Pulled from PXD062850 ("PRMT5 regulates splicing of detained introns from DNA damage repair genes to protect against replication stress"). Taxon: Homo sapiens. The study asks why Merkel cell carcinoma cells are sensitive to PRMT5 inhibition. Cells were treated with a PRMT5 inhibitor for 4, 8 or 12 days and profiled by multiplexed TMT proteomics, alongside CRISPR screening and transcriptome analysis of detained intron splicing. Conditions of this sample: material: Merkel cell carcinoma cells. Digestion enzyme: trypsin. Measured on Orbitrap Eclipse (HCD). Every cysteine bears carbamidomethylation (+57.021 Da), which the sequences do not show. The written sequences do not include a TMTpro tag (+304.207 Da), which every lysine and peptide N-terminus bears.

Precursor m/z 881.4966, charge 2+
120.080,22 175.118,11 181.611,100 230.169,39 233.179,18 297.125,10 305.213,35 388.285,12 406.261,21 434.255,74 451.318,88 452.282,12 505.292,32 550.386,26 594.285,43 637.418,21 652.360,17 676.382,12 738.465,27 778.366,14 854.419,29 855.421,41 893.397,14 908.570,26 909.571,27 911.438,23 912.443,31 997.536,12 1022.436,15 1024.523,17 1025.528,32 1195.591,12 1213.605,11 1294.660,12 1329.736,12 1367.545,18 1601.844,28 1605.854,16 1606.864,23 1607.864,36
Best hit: EAFSDGITSVK
How sure: confident
Lower-ranked matches: -
Intensity explained: 45%; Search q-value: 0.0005; Stretches of unproven order: S4-D5
Peaks accounted for: 120.080 [imm F] | 305.213 [whole tag] | 406.261 [a1] | 434.255 [b1] | 451.318 [y1] | 505.292 [b2] | 550.386 [y2] | 637.418 [y3] | 652.360 [b3] | 738.465 [y4] | 854.419 [b5] | 908.570 [y6] | 909.571 [y6 isotope] | 911.438 [b6] | 1024.523 [b7]